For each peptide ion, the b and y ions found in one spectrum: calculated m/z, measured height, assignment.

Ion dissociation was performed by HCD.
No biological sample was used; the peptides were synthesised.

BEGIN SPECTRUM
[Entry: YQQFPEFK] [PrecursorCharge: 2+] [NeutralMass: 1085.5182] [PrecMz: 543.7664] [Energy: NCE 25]
mz           Int.         annotation
======================================
147.113      80           y1
292.129      999          b2
294.181      280          y2
398.205      10           y6^2
420.188      210          b3
423.224      30           y3
462.235      140          y7^2
520.277      569          y4
567.256      80           b4
667.345      340          y5
793.352      20           b6
795.404      739          y6
923.462      50           y7
940.420      10           b7
END SPECTRUM

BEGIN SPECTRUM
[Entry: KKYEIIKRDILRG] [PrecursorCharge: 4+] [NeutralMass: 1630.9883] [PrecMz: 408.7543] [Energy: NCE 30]
mz           Int.         annotation
======================================
129.102      250          b2^2
232.140      10           y2
257.197      20           b2
324.210      100          y8^3
345.224      50           y3
361.905      150          y9^3
365.222      40           y6^2
392.236      20           b9^3
420.261      10           b3
429.269      699          y7^2
458.309      70           y4
459.273      200          y11^3
485.811      999          y8^2
501.972      799          y12^3
542.353      380          y9^2
549.303      40           b4
573.336      30           y5
606.875      290          y10^2
662.387      40           b5
688.406      390          y11^2
END SPECTRUM

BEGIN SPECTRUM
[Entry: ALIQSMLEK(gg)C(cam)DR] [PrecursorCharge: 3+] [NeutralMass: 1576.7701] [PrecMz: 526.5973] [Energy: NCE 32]
mz           Int.         annotation
======================================
175.119      270          y1
185.128      569          b2
290.146      100          y2
298.213      50           b3
346.661      60           y4^2
411.182      40           y5^2
450.177      430          y3
467.724      280          y6^2
513.303      30           b5
533.244      80           y7^2
576.760      220          y8^2
640.790      170          y9^2
692.314      629          y4
697.332      180          y10^2
821.357      779          y5
934.441      589          y6
1065.482     280          y7
1152.514     999          y8
1280.572     70           y9
END SPECTRUM

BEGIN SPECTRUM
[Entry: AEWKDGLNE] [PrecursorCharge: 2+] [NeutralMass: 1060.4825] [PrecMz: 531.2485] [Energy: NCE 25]
mz           Int.         annotation
======================================
148.060      190          y1
201.087      699          b2
262.103      200          y2
387.166      50           b3
431.209      130          y7^2
495.730      30           y8^2
547.236      30           y5
675.331      190          y6
800.394      170          b7
861.410      999          y7
914.437      140          b8
990.453      40           y8
END SPECTRUM

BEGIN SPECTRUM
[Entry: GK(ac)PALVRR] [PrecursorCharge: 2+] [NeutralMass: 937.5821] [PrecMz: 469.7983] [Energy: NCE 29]
mz           Int.         annotation
======================================
175.119      260          y1
228.134      360          b2
331.220      10           y2
356.235      999          y6^2
430.288      40           y3
441.288      30           y7^2
509.308      10           b5
543.373      30           y4
614.410      40           y5
711.462      579          y6
764.478      110          b7
END SPECTRUM

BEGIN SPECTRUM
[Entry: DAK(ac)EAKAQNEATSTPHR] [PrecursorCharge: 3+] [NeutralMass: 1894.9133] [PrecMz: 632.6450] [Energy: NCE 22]
mz           Int.         annotation
======================================
175.119      50           y1
187.071      50           b2
349.683      160          y6^2
357.177      509          b3
385.201      190          y7^2
409.231      400          y3
442.727      60           b8^2
486.219      120          b4
499.749      130          b9^2
506.744      150          y9^2
510.278      200          y4
557.257      130          b5
564.270      709          b10^2
570.773      40           y10^2
597.310      340          y5
599.789      440          b11^2
606.292      40           y11^2
650.312      290          b12^2
670.339      130          y12^2
698.358      759          y6
705.858      370          y13^2
769.395      509          y7
770.379      999          y14^2
855.432      230          y15^2
861.408      60           b16^2
884.447      140          b8
END SPECTRUM

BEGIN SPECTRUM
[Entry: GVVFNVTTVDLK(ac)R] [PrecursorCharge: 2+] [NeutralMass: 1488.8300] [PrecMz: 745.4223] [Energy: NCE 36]
mz           Int.         annotation
======================================
157.097      210          b2
175.119      200          y1
256.166      280          b3
345.224      60           y2
403.234      20           b4
458.309      420          y3
517.277      30           b5
573.336      220          y4
616.345      20           b6
672.404      160          y5
773.452      340          y6
874.499      999          y7
973.568      340          y8
1087.611     410          y9
1234.679     280          y10
1333.747     30           y11
END SPECTRUM